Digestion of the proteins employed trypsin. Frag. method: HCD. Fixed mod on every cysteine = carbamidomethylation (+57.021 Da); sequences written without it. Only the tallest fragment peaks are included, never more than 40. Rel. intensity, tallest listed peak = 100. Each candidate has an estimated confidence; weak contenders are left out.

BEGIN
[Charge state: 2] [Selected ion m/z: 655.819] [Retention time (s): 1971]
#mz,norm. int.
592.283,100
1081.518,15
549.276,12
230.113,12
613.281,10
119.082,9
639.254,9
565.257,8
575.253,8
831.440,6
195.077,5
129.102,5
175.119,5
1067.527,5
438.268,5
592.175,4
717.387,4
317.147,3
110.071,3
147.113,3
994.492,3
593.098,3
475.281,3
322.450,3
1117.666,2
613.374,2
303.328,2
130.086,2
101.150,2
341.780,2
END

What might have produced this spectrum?
TQSYNNQNTLK, 99%

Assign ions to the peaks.
129.102: y1-H2O, 130.086: y1-NH3, 147.113: y1, 230.113: b2, 317.147: b3, 475.281: y4, 717.387: y6, 831.440: y7, 994.492: y8, 1081.518: y9